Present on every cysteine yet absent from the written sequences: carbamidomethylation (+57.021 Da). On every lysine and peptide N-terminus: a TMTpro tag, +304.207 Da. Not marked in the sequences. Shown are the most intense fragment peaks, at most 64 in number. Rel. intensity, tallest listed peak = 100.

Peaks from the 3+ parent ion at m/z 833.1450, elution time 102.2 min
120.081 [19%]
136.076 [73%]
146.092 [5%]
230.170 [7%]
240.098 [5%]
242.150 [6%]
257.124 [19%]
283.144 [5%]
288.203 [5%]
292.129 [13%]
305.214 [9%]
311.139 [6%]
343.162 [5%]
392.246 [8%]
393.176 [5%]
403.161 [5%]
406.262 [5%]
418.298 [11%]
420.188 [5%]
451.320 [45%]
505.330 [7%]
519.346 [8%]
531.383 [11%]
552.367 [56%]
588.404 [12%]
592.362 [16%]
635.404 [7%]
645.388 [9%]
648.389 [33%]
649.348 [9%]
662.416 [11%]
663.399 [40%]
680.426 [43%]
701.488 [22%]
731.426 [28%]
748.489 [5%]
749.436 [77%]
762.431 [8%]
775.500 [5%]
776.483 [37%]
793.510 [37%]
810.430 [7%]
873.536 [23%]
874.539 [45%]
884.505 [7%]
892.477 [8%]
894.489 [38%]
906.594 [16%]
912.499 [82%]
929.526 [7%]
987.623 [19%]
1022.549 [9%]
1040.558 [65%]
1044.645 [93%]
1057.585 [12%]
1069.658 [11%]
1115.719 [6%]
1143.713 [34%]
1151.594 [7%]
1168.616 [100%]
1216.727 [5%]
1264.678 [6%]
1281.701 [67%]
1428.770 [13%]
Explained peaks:
m/z 120.081: imm. F
m/z 136.076: imm. Y
m/z 242.150: internal-QL
m/z 257.124: internal-QQ
m/z 283.144: internal-FY-CO
m/z 292.129: internal-YQ
m/z 305.214: cleaved tag
m/z 311.139: internal-FY
m/z 393.176: internal-TYQ
m/z 406.262: b1+
m/z 420.188: internal-YQQ
m/z 451.320: y1+
m/z 519.346: b2+
m/z 552.367: y2+
m/z 648.389: b3+
m/z 662.416: y3-H2O+
m/z 663.399: y3-NH3+
m/z 680.426: y3+
m/z 731.426: b4-H2O+
m/z 749.436: b4+
m/z 775.500: y4-H2O+
m/z 776.483: y4-NH3+
m/z 793.510: y4+
m/z 884.505: a5+
m/z 894.489: b5-H2O+
m/z 906.594: y5+
m/z 912.499: b5+
m/z 1022.549: b6-H2O+
m/z 1040.558: b6+
m/z 1069.658: y6+
m/z 1151.594: b7-NH3+
m/z 1168.616: b7+
m/z 1216.727: y7+
m/z 1264.678: b8-NH3+
m/z 1281.701: b8+
m/z 1428.770: b9+
Putative IDs:
  TLETYQQLFYLLQTK | 99%
PTMs: only the fixed ones; Molecular formula: C105[13C]14H187N21[15N]4O32; Mass error: +0.3 ppm; Explained intensity: 71%; Cleavages seen: 14 of 14; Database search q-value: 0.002; Protein's organism: Rattus norvegicus; Precursor neutral mass: 2496.413 Da; Residues the ladder does not order: none

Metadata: Source species: Rattus norvegicus. Sample conditions: material: hippocampus; time: aged (70 weeks old at start); tmt mix: ethanol gavage and water gavage rats; fraction: 23. Proteins were cut into peptides with trypsin. Instrument = Q Exactive HF.